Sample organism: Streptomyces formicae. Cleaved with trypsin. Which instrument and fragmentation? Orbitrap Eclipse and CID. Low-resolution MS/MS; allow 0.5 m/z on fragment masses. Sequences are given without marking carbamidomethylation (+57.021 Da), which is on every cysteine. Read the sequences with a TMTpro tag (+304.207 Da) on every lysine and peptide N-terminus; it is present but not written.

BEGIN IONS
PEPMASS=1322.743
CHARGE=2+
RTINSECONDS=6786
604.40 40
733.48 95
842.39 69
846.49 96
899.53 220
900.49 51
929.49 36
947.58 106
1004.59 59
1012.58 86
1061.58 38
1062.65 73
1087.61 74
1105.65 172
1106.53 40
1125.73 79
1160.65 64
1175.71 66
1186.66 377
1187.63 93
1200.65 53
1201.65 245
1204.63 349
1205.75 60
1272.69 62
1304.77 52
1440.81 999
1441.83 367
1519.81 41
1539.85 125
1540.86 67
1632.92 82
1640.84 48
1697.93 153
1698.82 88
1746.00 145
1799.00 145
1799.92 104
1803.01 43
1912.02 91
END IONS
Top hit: LGEELTGTVPAFLLGPWIEAAR
Certainty: 0.99
Molecular formula: C117[13C]7H195N27[15N]2O34
Protein's organism: Streptomyces formicae
Ions assigned:
| m/z | ion |
|---|---|
| 604.40 | b3+ |
| 733.48 | b4+ |
| 842.39 | y7+ |
| 846.49 | b5+ |
| 899.53 | y8+ |
| 900.49 | y8+ M+1 |
| 929.49 | b6-H2O+ |
| 947.58 | b6+ |
| 1004.59 | b7+ |
| 1012.58 | y9+ |
| 1087.61 | b8-H2O+ |
| 1105.65 | b8+ |
| 1106.53 | b8+ M+1 |
| 1125.73 | y10+ |
| 1186.66 | b9-H2O+ |
| 1187.63 | b9-H2O+ M+1 |
| 1204.63 | b9+ |
| 1205.75 | b9+ M+1 |
| 1272.69 | y11+ |
| 1440.81 | y13+ |
| 1441.83 | y13+ M+1 |
| 1519.81 | b12+ |
| 1539.85 | y14+ |
| 1540.86 | y14+ M+1 |
| 1632.92 | b13+ |
| 1640.84 | y15+ |
| 1697.93 | y16+ |
| 1698.82 | y16+ M+1 |
| 1746.00 | b14+ |
| 1799.00 | y17+ |
| 1799.92 | y17+ M+1 |
| 1803.01 | b15+ |
| 1912.02 | y18+ |